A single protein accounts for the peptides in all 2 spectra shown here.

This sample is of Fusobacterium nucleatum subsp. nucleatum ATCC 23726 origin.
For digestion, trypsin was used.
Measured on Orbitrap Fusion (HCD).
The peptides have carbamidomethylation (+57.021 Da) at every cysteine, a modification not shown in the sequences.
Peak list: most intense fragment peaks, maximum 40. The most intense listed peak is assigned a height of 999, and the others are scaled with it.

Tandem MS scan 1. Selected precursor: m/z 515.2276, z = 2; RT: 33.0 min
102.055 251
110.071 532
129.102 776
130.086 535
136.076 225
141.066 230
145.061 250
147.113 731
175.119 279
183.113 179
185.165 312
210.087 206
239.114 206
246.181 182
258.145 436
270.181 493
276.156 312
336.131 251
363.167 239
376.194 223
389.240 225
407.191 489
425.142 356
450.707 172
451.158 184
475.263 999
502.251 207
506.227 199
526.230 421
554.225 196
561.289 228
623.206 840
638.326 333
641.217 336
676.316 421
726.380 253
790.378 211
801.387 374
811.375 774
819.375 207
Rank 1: ESHDGDIEK, probability 99%
Peak annotations:
102.055 251 a1
110.071 532 imm(H)
129.102 776 y1-H2O
130.086 535 y1-NH3
136.076 225 none
141.066 230 none
145.061 250 none
147.113 731 y1
175.119 279 none
183.113 179 none
185.165 312 none
210.087 206 none
239.114 206 none
246.181 182 none
258.145 436 y2-H2O
270.181 493 none
276.156 312 y2
336.131 251 b3-H2O
363.167 239 none
376.194 223 none
389.240 225 y3
407.191 489 y7++
425.142 356 int HDGD
450.707 172 y8++
451.158 184 b4-H2O
475.263 999 none
502.251 207 none
506.227 199 parent-H2O++
526.230 421 none
554.225 196 none
561.289 228 y5
623.206 840 b6-H2O
638.326 333 none
641.217 336 b6
676.316 421 y6
726.380 253 none
790.378 211 none
801.387 374 none
811.375 774 none
819.375 207 none

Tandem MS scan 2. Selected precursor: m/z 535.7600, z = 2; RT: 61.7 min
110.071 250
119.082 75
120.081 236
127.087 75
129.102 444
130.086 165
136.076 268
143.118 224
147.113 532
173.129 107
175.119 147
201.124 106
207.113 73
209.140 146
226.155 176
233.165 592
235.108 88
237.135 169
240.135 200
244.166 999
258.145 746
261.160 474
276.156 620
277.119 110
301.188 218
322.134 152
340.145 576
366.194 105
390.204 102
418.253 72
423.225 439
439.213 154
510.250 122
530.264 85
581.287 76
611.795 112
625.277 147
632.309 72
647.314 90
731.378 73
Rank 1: AMHVAAMDPK, probability 99%
Peak annotations:
110.071 250 imm(H)
119.082 75 none
120.081 236 none
127.087 75 none
129.102 444 y1-H2O
130.086 165 y1-NH3
136.076 268 none
143.118 224 none
147.113 532 y1
173.129 107 none
175.119 147 none
201.124 106 none
207.113 73 none
209.140 146 none
226.155 176 y2-H2O
233.165 592 none
235.108 88 none
237.135 169 none
240.135 200 none
244.166 999 y2
258.145 746 none
261.160 474 none
276.156 620 none
277.119 110 none
301.188 218 none
322.134 152 b3-H2O
340.145 576 b3
366.194 105 y7++
390.204 102 none
418.253 72 none
423.225 439 none
439.213 154 b4
510.250 122 b5
530.264 85 none
581.287 76 b6
611.795 112 none
625.277 147 none
632.309 72 y6
647.314 90 none
731.378 73 y7

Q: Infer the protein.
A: Elongation factor Ts (tsf, Q8R600).

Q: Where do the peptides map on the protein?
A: ESHDGDIEK (28-36), AMHVAAMDPK (186-195).

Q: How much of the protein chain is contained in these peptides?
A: The sequence coverage is 19 of 297 residues, equal to 6%.